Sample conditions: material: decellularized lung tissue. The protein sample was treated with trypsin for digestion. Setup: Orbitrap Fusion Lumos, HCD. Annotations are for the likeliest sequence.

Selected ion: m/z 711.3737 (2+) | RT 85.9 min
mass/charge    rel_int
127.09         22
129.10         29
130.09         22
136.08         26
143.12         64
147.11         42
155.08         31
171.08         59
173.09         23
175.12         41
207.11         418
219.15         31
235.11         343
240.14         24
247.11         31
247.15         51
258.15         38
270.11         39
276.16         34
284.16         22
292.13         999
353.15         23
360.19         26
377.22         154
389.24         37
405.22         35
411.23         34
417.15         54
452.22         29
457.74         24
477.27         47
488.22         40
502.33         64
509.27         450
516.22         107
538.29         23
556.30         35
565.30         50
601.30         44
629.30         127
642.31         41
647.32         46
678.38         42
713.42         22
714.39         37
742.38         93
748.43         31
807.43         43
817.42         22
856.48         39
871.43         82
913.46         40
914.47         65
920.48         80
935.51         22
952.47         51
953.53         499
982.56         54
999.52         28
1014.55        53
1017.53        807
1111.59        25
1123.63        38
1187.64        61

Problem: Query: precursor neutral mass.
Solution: 1420.733 Da, from (m/z − 1.00728) × 2.

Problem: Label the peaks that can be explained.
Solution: 292.13 b3, 1017.53 y9, 953.53 y9-CH4SO, 509.27 y9(2+), 207.11 a2, 235.11 b2, 377.22 a4, 629.30 PGDM(+15.99)VL internal, 516.22 PGDM(+15.99)V internal, 920.48 y8, 502.33 y4, 1187.64 y11, 417.15 PGDM(+15.99) internal, 477.27 y9-CH4SO(2+), 147.11 y1, 270.11 PGD internal, 856.48 y8-CH4SO, 258.15 y2-H2O, 389.24 y3, 405.22 b4, 276.16 y2, 247.11 M(+15.99)V internal, 748.43 y6, 155.08 PG internal, 129.10 y1-H2O, 999.52 y9-H2O, 360.19 M(+15.99)VL internal, 130.09 y1-NH3, 127.09 PG-CO internal

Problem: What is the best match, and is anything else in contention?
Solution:
#1 SFGLPGDM(+15.99)VLLEK, probability 99%

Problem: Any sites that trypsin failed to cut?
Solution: It has none.

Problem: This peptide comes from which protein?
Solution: Laminin subunit alpha-3 (LAMA3, Q16787), residues 1542 to 1554.

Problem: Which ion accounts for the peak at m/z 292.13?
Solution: For m/z 292.13, the assignment is b3: the first 3 residues (SFG), charge 1+.